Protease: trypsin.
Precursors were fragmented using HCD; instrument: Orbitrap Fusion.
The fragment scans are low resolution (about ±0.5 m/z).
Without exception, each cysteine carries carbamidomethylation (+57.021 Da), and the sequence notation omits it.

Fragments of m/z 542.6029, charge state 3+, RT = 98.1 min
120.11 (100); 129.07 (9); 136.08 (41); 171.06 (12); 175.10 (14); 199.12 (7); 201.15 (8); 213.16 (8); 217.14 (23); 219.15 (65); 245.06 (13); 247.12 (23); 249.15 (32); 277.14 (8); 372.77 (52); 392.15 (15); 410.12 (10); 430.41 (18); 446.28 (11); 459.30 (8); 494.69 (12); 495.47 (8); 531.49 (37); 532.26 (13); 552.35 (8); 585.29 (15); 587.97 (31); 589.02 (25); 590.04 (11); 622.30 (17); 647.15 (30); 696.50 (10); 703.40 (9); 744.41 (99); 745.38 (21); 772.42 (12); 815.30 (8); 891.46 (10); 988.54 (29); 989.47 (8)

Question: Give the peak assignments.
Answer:
175.10 → y1 +R
459.30 → y3 +HF
647.15 → y5 +GM
744.41 → y6 +P
372.77 → y6++
249.15 → y6+++
891.46 → y7 +F
446.28 → y7++
988.54 → y8 +P
494.69 → y8++
552.35 → y9++ +D
247.12 → b2 +FV
410.12 → b3 +Y
392.15 → b3-H2O
219.15 → a2
120.11 → Imm-F
136.08 → Imm-Y
745.38 → y6 isotope
989.47 → y8 isotope

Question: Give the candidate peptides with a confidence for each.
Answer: FVYIDPFPGMHFR, 99%